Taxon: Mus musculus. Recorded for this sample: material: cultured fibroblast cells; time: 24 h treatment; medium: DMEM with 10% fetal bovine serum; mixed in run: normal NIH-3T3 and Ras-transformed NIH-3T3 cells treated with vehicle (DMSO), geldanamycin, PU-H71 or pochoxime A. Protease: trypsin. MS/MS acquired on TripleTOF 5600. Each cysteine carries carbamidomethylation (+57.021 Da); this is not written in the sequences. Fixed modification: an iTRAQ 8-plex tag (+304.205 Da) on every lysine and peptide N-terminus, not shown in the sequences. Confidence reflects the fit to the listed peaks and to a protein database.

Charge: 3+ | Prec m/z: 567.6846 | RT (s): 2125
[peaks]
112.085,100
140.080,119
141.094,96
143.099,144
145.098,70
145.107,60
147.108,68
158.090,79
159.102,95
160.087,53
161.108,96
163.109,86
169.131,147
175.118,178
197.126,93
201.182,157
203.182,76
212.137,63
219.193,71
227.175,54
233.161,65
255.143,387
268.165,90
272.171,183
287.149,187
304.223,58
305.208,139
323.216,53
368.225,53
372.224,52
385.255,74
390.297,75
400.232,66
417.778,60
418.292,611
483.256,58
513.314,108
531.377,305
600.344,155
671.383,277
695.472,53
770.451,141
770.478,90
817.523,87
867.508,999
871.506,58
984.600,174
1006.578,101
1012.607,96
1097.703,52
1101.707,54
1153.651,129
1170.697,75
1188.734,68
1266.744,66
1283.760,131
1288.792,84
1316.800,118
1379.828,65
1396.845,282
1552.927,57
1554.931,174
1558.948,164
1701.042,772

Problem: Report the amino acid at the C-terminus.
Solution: R, that is, arginine.

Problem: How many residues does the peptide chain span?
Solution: Peptide length = 12 residues.

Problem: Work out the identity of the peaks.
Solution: 158.090 [y1-NH3], 175.118 [y1], 197.126 [internal-PV], 255.143 [y2-NH3], 268.165 [internal-PVA], 272.171 [y2], 368.225 [y3-NH3], 385.255 [y3], 390.297 [a1], 417.778 [b4^2], 418.292 [b1], 483.256 [internal-PVASQ], 513.314 [y4], 531.377 [b2], 600.344 [y5], 671.383 [y6], 770.451 [y7], 817.523 [b4-NH3], 867.508 [y8], 1006.578 [y9-NH3], 1101.707 [b7], 1153.651 [y10-NH3], 1188.734 [b8], 1266.744 [y11-NH3], 1283.760 [y11], 1316.800 [b9], 1701.042 [precursor]

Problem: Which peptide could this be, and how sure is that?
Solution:
1. ILFRPVASQLPR, 99%